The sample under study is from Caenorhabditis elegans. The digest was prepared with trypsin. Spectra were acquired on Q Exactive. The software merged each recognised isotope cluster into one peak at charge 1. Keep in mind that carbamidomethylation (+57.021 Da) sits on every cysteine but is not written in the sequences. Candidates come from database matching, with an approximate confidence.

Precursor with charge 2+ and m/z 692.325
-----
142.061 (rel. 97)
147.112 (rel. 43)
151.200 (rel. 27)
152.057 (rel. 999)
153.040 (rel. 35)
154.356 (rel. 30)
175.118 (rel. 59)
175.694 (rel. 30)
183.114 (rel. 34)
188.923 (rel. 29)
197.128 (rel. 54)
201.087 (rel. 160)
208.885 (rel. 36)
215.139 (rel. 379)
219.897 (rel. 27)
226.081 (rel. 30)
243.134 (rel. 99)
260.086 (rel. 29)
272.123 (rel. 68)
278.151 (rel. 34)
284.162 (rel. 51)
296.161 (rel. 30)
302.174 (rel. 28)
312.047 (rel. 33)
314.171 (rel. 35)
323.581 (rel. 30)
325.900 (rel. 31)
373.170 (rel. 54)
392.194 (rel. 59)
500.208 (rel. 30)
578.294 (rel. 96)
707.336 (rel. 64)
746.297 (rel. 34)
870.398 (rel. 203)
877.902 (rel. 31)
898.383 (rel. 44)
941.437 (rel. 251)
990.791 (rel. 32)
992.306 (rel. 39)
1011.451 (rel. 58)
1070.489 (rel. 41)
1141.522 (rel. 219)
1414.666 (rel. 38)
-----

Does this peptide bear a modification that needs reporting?
None.

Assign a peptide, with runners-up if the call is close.
ELAEAYESVNMK
Posterior probability: 0.99

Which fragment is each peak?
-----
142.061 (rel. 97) none
147.112 (rel. 43) y1+
151.200 (rel. 27) none
152.057 (rel. 999) none
153.040 (rel. 35) none
154.356 (rel. 30) none
175.118 (rel. 59) none
175.694 (rel. 30) none
183.114 (rel. 34) none
188.923 (rel. 29) none
197.128 (rel. 54) none
201.087 (rel. 160) AE internal
208.885 (rel. 36) none
215.139 (rel. 379) a2+
219.897 (rel. 27) none
226.081 (rel. 30) none
243.134 (rel. 99) b2+
260.086 (rel. 29) none
272.123 (rel. 68) AEA internal
278.151 (rel. 34) y2+
284.162 (rel. 51) none
296.161 (rel. 30) b3-H2O+
302.174 (rel. 28) none
312.047 (rel. 33) none
314.171 (rel. 35) b3+
323.581 (rel. 30) none
325.900 (rel. 31) none
373.170 (rel. 54) none
392.194 (rel. 59) y3+
500.208 (rel. 30) none
578.294 (rel. 96) y5+
707.336 (rel. 64) y6+
746.297 (rel. 34) none
870.398 (rel. 203) y7+
877.902 (rel. 31) none
898.383 (rel. 44) none
941.437 (rel. 251) y8+
990.791 (rel. 32) none
992.306 (rel. 39) none
1011.451 (rel. 58) none
1070.489 (rel. 41) y9+
1141.522 (rel. 219) y10+
1414.666 (rel. 38) none
-----

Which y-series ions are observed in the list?
y1, y2, y3, y5, y6, y7, y8, y9 and y10.

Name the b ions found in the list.
b2 and b3.

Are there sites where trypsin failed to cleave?
The peptide contains none.

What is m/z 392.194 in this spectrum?
m/z: 392.194 | Ion: y3+ | Description: the last 3 residues (NMK), charge 1+